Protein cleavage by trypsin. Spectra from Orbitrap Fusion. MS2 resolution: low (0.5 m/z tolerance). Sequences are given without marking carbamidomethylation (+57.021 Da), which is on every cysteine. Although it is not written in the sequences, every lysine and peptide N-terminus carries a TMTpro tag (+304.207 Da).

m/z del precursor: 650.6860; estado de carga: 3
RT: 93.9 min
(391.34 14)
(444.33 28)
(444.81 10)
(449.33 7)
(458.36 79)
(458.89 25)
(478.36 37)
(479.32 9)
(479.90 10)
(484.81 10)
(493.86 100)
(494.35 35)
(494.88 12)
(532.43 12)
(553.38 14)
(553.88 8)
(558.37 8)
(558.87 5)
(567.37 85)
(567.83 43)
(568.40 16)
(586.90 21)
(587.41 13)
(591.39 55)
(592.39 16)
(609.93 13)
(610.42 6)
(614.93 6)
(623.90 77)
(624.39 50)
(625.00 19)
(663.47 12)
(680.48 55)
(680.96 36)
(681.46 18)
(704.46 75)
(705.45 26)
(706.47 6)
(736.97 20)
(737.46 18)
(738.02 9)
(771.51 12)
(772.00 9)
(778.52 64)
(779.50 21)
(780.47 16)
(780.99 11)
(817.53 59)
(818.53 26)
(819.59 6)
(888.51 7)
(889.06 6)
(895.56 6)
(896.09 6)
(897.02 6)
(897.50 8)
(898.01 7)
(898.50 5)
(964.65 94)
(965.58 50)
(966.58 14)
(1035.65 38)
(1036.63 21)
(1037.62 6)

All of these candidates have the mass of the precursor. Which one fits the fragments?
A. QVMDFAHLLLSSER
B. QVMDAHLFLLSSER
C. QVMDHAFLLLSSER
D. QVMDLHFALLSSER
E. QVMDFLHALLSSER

C, that is, QVMDHAFLLLSSER.

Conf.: 99%
Fragment annotation:
391.34	y(3)
478.36	y(4)
591.39	y(5)
704.46	y(6)
817.53	y(7)
964.65	y(8)
1035.65	y(9)
586.90	y(10)++
532.43	b(2)
663.47	b(3)
778.52	b(4)
458.36	b(5)++
493.86	b(6)++
567.37	b(7)++
623.90	b(8)++
680.48	b(9)++
736.97	b(10)++
888.51	b(13)++
897.50	b(5)-H2O
558.37	b(7)-H2O++
614.93	b(8)-H2O++
771.51	b(11)-H2O++
479.32	y(4) M+1
592.39	y(5) M+1
705.45	y(6) M+1
779.50	b(4) M+1
818.53	y(7) M+1
965.58	y(8) M+1
1036.63	y(9) M+1